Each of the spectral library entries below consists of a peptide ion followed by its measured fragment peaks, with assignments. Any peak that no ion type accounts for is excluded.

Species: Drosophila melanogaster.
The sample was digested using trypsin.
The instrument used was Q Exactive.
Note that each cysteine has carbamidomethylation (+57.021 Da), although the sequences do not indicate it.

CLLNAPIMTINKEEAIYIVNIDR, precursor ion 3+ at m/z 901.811
133.0429|99 a(1)
136.0760|101 imm(Y)
157.1346|28 int(AI-CO)
158.0933|26 y(1)-NH3
175.1191|204 y(1)
183.1493|92 int(PI-CO)
185.1284|26 int(AI)
186.0881|22 int(NA)
211.1439|94 int(PI)
228.1345|80 int(LN)
246.1264|999 a(2)
274.1219|517 b(2)
282.1808|30 int(API)
299.1701|36 int(LNA)
341.2193|22 int(LLN)
342.1825|28 int(PIM)
387.2059|257 b(3)
443.2325|39 int(PIMT)
501.2492|73 b(4)
517.2736|140 y(4)
555.2635|131 b(5)-NH3
572.2852|179 b(5)
616.3423|294 y(5)
729.4279|240 y(6)
892.4883|381 y(7)
1005.5746|70 y(8)
1076.5972|96 y(9)
1093.5671|83 y(19)-NH3++
1102.0869|152 y(19)++
1205.6410|107 y(10)
1215.6630|241 y(21)++
1334.7017|154 y(11)
1576.8198|158 y(13)
1921.9792|122 y(16)
2430.2834|504 y(21)
Confidence: 0.99

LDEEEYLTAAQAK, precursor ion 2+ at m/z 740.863
101.0711|62 imm(Q)
102.0550|80 imm(E)
129.1022|345 y(1)-H2O
130.0866|116 y(1)-NH3
136.0757|477 imm(Y)
145.0966|359 int(TA-CO)
147.1131|115 y(1)
173.0916|138 int(TA)
201.1232|313 a(2)
217.0808|78 int(DE-CO)
218.1496|303 y(2)
229.1177|596 b(2)
241.0817|67 int(EE-H2O)
245.0760|179 int(DE)
249.1591|132 int(YL-CO)
259.0926|229 int(EE)
277.1542|71 int(YL)
329.1807|180 y(3)-NH3
346.2093|99 y(3)
358.1595|151 b(3)
374.1187|76 int(DEE)
417.2454|434 y(4)
487.1990|119 b(4)
488.2831|480 y(5)
589.3287|999 y(6)
702.4137|630 y(7)
865.4668|491 y(8)
994.5161|326 y(9)
Confidence: 0.99

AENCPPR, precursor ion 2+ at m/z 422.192
102.0558|223 imm(E)
133.0434|61 imm(C(cam))
173.0925|771 a(2)
175.1200|287 y(1)
201.0879|473 b(2)
272.1740|147 y(2)
315.1284|67 b(3)
369.2250|999 y(3)
529.2562|242 y(4)
626.2770|176 y(5)-NH3
643.2997|855 y(5)
Confidence: 0.99